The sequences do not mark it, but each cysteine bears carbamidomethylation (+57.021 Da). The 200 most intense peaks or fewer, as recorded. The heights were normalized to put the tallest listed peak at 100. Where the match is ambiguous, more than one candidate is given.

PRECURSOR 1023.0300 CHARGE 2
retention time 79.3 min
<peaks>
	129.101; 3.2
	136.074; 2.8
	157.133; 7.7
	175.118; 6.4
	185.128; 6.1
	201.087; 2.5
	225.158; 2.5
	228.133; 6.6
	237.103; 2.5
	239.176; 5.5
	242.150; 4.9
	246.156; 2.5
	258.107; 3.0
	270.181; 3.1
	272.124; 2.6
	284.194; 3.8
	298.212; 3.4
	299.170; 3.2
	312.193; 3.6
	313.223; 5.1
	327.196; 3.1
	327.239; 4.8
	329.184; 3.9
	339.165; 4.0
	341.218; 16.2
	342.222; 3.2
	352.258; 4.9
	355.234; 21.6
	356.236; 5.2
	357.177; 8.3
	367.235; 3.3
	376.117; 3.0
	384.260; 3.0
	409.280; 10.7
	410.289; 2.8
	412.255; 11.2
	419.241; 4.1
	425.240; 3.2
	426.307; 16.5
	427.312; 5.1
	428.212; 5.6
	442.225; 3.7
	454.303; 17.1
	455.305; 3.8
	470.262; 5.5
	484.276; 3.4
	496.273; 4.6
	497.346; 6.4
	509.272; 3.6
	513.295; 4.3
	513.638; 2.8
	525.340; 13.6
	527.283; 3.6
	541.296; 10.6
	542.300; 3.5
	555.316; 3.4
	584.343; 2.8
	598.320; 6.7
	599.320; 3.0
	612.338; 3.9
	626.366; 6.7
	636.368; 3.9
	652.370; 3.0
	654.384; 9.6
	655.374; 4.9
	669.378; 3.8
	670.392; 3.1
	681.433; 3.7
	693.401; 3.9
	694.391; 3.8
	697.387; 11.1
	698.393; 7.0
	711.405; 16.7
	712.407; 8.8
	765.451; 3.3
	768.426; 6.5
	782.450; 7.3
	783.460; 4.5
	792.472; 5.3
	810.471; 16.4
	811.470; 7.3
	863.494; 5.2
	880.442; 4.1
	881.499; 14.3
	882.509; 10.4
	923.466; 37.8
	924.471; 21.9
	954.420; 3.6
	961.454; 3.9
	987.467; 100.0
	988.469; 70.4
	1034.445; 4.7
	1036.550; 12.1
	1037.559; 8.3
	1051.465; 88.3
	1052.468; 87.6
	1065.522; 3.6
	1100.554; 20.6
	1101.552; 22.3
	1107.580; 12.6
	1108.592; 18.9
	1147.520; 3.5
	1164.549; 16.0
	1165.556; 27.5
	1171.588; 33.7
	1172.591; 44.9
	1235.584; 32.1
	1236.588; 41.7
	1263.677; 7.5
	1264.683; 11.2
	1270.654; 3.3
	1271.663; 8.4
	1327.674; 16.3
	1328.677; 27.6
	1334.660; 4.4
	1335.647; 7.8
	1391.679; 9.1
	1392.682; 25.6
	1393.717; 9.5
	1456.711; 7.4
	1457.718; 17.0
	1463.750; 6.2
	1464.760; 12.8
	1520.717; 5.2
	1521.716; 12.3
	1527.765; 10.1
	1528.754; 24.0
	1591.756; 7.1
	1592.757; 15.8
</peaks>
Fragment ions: a2 (157.133), y1 (175.118), b2 (185.128), internal GVA (228.133), y2 (246.156), internal AEG (258.107), internal LGV (270.181), internal LLG (284.194), b3 (298.212), a4 (327.239), internal LGVA (341.218), internal LGVA isotope (342.222), b4 (355.234), b4 isotope (356.236), internal GVAE (357.177), a5 (426.307), a5 isotope (427.312), b5 (454.303), b5 isotope (455.305), a6 (497.346), b6 (525.340), y5-CH4SO (542.300), b7-H2O (636.368), b7 (654.384), b8 (711.405), b8 isotope (712.407), b9 (810.471), b9 isotope (811.470), b10-H2O (863.494), b10 (881.499), b10 isotope (882.509), y8 (954.420), y9-CH4SO (987.467), y9-CH4SO isotope (988.469), y9-NH3 (1034.445), y9 (1051.465), y9 isotope (1052.468), y10-CH4SO (1100.554), y10-CH4SO isotope (1101.552), y10-NH3 (1147.520), y10 (1164.549), y11-CH4SO (1171.588), y11-CH4SO isotope (1172.591), y11 (1235.584), y11 isotope (1236.588), y12-CH4SO (1270.654), y13-CH4SO (1327.674), y12 (1334.660), y13 (1391.679), y14-CH4SO (1456.711), y14 (1520.717), y15-CH4SO (1527.765), y15 (1591.756)
Top hit: ALLGVAEGVALPSM[Oxidation]NNM[Oxidation]VAR
P(correct): 0.99
Modifications: oxidation on M14 and oxidation on M17
Formula: C86H149N25O28S2
Bond coverage: 13 of 19
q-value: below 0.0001
Measured neutral mass: 2044.045 Da
Stretches of unproven order: A1-L2, S13-V18

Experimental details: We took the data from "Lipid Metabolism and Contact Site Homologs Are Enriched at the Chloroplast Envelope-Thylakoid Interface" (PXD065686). Source species: Lathyrus oleraceus. The sample: material: chloroplast membrane fraction; extract: sucrose gradient membrane fraction, in-gel tryptic digest. Digestion of the proteins employed trypsin. Run on Orbitrap Eclipse.